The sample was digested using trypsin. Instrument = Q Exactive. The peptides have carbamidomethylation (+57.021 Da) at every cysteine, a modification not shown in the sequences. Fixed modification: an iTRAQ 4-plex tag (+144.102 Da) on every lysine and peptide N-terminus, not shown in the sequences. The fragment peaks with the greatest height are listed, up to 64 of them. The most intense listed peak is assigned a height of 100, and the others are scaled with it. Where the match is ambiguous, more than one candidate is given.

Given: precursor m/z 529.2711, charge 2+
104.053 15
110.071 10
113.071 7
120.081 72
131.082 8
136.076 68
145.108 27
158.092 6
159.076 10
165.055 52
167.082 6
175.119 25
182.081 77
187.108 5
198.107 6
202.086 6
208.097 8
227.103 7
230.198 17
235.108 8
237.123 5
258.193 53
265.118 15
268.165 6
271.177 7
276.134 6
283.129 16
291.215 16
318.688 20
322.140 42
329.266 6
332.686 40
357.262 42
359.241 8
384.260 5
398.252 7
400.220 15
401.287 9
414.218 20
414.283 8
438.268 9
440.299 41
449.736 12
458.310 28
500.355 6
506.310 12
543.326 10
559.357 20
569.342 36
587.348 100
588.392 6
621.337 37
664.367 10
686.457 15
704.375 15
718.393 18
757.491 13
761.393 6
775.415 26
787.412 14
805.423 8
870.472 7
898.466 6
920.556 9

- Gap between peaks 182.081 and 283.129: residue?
  A gap of 101.048 fits threonine (T), residue mass 101.048.

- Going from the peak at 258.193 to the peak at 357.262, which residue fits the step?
  Gap 99.069: valine (V), residue mass 99.068.

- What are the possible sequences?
  LVTEMGTY
Confidence: confident

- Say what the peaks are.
  182.081	y1
283.129	y2
258.193	b1
357.262	b2
458.310	b3
587.348	b4
718.393	b5
775.415	b6
265.118	y2-H2O
322.140	y3-H2O
440.299	b3-H2O
569.342	b4-H2O
230.198	a1
329.266	a2
559.357	a4
131.082	int(GT-CO)
159.076	int(GT)
104.053	imm(M)
136.076	imm(Y)
145.108	cleaved tag

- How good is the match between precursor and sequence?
  We calculate m/z 529.2714, so the error is -0.6 ppm.

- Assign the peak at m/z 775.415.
  That peak, m/z 775.415, is b6: the first 6 residues (LVTEMG), charge 1+.

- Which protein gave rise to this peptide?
  Coatomer subunit beta (Copb1, Q9JIF7), residues 514 to 521.

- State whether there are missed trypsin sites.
  Zero missed sites.